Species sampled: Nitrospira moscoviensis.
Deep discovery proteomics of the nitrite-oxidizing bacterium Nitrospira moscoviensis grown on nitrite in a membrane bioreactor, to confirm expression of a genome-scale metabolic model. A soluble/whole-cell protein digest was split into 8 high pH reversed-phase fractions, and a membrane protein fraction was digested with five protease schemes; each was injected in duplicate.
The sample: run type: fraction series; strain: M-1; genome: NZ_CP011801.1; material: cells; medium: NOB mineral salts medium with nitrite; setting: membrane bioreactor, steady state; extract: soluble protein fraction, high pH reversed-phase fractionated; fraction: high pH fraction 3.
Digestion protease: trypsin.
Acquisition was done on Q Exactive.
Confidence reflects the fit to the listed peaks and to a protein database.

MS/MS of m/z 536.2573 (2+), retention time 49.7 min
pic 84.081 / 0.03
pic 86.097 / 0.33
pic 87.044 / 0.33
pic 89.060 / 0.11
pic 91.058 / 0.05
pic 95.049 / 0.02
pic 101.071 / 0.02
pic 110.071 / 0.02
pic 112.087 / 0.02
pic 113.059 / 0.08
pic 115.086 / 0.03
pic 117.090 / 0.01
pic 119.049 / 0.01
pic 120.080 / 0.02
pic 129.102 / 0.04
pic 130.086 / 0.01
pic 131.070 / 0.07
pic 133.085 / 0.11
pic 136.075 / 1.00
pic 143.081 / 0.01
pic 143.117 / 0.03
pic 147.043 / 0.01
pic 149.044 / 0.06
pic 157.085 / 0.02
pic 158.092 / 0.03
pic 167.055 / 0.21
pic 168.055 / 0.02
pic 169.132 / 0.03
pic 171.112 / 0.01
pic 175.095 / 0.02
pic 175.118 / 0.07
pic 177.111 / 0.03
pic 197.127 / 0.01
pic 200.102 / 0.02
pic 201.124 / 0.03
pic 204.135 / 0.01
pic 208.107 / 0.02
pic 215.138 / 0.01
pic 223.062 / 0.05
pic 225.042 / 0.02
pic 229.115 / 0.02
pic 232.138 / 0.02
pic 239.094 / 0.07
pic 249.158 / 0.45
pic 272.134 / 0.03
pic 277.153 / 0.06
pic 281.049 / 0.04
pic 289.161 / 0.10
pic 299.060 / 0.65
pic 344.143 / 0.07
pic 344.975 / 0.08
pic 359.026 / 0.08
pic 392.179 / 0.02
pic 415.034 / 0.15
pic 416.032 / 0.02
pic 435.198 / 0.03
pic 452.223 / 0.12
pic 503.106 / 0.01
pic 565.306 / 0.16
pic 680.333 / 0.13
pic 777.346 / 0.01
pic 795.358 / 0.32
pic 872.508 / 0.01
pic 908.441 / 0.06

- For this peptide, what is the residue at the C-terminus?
  Arginine, R.

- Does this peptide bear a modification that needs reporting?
  No, none to report.

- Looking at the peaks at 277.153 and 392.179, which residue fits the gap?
  Difference 115.026, in line with aspartate (D) (residue mass 115.027).

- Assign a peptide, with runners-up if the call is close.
  1. YLDDLYGGR [99%]

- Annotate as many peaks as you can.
  175.12: y1, 232.14: y2, 289.16: y3, 452.22: y4, 565.31: y5, 680.33: y6, 795.36: y7, 908.44: y8, 277.15: b2, 392.18: b3, 158.09: y1-NH3, 272.13: y3-NH3, 435.20: y4-NH3, 777.35: y7-H2O, 249.16: a2, 201.12: int LD-CO, 229.12: int LD, 344.14: int LDD, 86.10: immonium L/I, 112.09: immonium R-NH3, 136.08: immonium Y

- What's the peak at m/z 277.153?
  At m/z 277.153: b2, corresponding to the first 2 residues (YL), charge 1+.

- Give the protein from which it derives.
  Alanine dehydrogenase (ald, A0A0K2G9F4), residues 206 to 214.